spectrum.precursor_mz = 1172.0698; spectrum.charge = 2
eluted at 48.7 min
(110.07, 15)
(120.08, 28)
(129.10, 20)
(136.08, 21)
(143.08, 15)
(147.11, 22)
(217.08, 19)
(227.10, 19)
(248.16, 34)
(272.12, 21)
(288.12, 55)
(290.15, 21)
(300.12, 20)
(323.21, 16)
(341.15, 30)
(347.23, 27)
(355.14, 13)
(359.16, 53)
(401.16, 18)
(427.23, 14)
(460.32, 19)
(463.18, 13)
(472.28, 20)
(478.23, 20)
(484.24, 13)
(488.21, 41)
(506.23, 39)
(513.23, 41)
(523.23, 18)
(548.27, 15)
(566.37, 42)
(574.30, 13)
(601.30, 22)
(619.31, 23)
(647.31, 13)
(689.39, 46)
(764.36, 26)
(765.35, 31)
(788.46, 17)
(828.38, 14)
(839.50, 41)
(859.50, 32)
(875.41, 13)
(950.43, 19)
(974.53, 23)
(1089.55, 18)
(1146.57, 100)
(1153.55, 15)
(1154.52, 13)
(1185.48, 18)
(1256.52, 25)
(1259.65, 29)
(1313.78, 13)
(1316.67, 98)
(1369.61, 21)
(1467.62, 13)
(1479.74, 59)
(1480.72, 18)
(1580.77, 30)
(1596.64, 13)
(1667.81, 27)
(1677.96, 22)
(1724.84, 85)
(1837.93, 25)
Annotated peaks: 120.08 (imm. F); 129.10 (y1-H2O); 136.08 (imm. Y); 143.08 (int AA); 147.11 (y1); 217.08 (b2); 248.16 (y2); 272.12 (int EAA); 288.12 (b3); 290.15 (int AAF); 341.15 (b4-H2O); 347.23 (y3); 359.16 (b4); 401.16 (int LGDD); 460.32 (y4); 478.23 (a5); 488.21 (b5-H2O); 506.23 (b5); 601.30 (b6-H2O); 619.31 (b6); 689.39 (y6); 788.46 (y7); 859.50 (y8); 974.53 (y9); 1089.55 (y10); 1146.57 (y11); 1259.65 (y12); 1316.67 (y13); 1369.61 (b14); 1479.74 (y14); 1580.77 (y15); 1667.81 (y16); 1724.84 (y17); 1837.93 (y18)
Call: SEAAFLGSTYGLGDDAVNDIVTK (confident)
PTMs: none
Elemental formula: C102H159N25O38
Monoisotopic mass: 2342.1278 Da
Intensity explained: 67%
Bond coverage: 20 of 22
Observed mass: 2342.125 Da

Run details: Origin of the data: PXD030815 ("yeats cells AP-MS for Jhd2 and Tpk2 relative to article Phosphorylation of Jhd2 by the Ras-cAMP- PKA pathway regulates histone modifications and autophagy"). organism=Saccharomyces cerevisiae. The study asks how glucose availability, via the Ras-cAMP-PKA pathway, regulates histone H3K4 trimethylation through phosphorylation of the demethylase Jhd2 by the PKA subunit Tpk2. Affinity purification-mass spectrometry of tagged Jhd2 and Tpk2 from yeast was used to find interacting proteins and to map Jhd2 phosphorylation sites (S321, S340). Sample details: material: affinity-purified protein complexes from cell lysate; medium: YPD rich medium; time: grown to OD600 1.0; extract: anti-FLAG or IgG bead affinity purification, on-bead trypsin digest. Proteins were proteolysed with trypsin. The peptide ions were fragmented by HCD; the mass spectrometer was Q Exactive HF.